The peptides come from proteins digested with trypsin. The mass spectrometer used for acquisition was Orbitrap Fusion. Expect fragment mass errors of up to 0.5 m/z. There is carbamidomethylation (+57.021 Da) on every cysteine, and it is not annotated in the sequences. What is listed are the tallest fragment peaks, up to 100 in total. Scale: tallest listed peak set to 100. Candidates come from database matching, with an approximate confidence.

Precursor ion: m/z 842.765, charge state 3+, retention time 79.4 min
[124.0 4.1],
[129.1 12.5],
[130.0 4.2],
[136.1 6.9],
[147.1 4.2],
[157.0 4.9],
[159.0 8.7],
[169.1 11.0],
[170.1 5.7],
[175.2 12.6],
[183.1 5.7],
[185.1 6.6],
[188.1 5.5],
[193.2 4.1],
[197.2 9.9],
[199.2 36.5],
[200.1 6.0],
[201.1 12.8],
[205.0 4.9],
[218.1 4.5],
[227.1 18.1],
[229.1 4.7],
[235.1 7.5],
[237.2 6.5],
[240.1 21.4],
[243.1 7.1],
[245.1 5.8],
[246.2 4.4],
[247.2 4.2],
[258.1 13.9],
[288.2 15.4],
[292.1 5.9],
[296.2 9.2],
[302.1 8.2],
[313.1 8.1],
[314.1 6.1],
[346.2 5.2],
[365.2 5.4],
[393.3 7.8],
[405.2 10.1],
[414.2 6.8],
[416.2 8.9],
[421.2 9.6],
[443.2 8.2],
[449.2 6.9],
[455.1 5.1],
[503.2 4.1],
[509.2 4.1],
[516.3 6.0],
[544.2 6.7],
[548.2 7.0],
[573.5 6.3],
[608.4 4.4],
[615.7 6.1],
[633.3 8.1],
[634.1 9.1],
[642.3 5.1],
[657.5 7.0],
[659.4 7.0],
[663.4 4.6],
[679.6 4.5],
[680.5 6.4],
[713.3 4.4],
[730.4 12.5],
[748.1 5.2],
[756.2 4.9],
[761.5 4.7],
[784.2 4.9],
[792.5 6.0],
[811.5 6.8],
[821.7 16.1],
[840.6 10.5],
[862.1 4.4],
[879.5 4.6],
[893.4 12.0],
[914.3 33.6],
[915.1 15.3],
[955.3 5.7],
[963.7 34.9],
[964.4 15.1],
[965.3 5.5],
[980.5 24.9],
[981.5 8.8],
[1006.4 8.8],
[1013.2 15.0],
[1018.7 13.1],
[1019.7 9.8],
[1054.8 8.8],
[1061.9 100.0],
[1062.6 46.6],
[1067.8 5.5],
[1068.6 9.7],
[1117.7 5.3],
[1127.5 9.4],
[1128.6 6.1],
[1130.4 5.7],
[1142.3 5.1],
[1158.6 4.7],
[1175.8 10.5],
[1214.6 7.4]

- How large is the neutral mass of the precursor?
  Subtract 1.00728 from the m/z and multiply the result by 3: 2525.273 Da.

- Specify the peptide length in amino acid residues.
  Its length is 21 residues.

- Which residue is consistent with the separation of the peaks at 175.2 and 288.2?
  Observed 113.0, residue mass 113.1, matched to leucine or isoleucine (L/I).

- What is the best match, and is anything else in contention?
  1. LSGM[+15.9949]PVVFWLDTERPHEVELR [high]

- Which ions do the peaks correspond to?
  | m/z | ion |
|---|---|
| 175.2 | y1 |
| 288.2 | y2 |
| 516.3 | y4 |
| 879.5 | y7 |
| 633.3 | y10 2+ |
| 840.6 | y13 2+ |
| 914.3 | y14 2+ |
| 963.7 | y15 2+ |
| 1013.2 | y16 2+ |
| 1061.9 | y17 2+ |
| 201.1 | b2 |
| 258.1 | b3 |
| 405.2 | b4 |
| 1006.4 | b17 2+ |
| 183.1 | b2-H2O |
| 240.1 | b3-H2O |
| 159.0 | immonium W |

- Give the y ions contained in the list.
  y1, y2, y4, y7, y10, y13, y14, y15, y16 and y17.